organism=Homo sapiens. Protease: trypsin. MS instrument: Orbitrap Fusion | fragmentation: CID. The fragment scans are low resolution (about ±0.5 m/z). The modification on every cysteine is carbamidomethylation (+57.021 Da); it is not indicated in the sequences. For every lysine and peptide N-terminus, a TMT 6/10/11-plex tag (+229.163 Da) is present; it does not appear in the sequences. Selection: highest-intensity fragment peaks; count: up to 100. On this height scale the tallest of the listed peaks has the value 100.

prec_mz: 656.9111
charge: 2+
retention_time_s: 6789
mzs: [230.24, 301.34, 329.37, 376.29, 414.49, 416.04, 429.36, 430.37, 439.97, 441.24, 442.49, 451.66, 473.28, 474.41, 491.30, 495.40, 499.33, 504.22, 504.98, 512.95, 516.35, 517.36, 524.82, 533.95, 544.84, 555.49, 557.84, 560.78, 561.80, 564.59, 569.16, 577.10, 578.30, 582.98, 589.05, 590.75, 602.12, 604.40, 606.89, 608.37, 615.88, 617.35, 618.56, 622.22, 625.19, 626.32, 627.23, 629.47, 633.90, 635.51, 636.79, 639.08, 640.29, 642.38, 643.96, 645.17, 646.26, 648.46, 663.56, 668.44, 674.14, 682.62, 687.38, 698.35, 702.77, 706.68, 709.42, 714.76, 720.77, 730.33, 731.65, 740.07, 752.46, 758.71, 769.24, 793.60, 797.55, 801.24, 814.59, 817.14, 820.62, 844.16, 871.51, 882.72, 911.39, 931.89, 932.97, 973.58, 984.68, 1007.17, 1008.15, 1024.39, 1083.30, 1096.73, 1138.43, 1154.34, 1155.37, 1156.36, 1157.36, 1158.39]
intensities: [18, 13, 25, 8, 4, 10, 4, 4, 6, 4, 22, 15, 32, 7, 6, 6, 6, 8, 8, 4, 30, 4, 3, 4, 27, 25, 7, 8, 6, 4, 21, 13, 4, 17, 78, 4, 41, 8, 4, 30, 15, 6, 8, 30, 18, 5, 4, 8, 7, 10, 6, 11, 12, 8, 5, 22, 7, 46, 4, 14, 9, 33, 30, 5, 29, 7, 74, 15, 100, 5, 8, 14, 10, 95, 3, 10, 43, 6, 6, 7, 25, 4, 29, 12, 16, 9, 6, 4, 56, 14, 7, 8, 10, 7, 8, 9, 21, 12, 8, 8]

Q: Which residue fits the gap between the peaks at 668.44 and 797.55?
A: Taking the difference yields 129.11, in agreement with glutamate (E), residue mass 129.04.

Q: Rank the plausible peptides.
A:
1. VILLENLNR (99%)

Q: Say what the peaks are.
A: 301.34 is a1; 329.37 is b1; 414.49 is a2; 442.49 is b2; 499.33 is y4-NH3; 516.35 is y4; 517.36 is y4 isotope; 555.49 is b3; 645.17 is y5; 646.26 is y5 isotope; 668.44 is b4; 758.71 is y6; 797.55 is b5; 871.51 is y7; 984.68 is y8

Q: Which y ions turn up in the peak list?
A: y4, y5, y6, y7 and y8.

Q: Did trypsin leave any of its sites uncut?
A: The peptide contains none.